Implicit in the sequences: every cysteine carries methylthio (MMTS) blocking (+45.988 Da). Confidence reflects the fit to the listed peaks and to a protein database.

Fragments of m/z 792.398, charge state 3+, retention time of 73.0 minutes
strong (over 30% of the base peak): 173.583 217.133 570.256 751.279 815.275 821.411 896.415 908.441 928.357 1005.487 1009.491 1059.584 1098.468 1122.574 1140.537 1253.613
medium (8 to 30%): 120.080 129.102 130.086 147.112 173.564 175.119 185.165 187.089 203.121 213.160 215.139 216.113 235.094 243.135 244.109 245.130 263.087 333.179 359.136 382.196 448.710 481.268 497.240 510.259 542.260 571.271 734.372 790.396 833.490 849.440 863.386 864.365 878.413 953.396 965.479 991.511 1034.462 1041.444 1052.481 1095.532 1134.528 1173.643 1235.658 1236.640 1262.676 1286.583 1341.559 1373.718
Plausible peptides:
  CIAVHPTQPFILTSSDDMLIK (0.99)
Molecular formula: C105H171N25O31S3
Monoisotopic mass: 2374.1735 Da
Bond coverage: 11 of 20
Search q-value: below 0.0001
Precursor neutral mass: 2374.172 Da
Order not shown by the fragments: C1-I2, A3-H5, P6-Q8, D16-I20
Fragment ions: 120.080 imm(F); 129.102 y_1-H2O; 130.086 y_1-NH3; 147.112 y_1; 235.094 a_2; 263.087 b_2; 448.710 b_8++; 497.240 b_9++; 542.260 a_5; 570.256 b_5; 734.372 y_6; 821.411 y_7; 896.415 b_8; 908.441 y_8; 1009.491 y_9; 1122.574 y_10; 1140.537 b_10; 1235.658 y_11; 1253.613 b_11

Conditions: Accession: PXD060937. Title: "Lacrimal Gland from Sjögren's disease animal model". The material is from Mus musculus. Lacrimal glands lysed in 8 M urea buffer, sonicated; 200 µg protein digested with trypsin/Lys-C on S-Trap; nanoLC (C18, 120 min gradient) on Orbitrap Fusion, DDA top-20 HCD, label-free quantitation. Enzyme used for proteolysis: trypsin. These are HCD spectra acquired on Orbitrap Fusion ETD.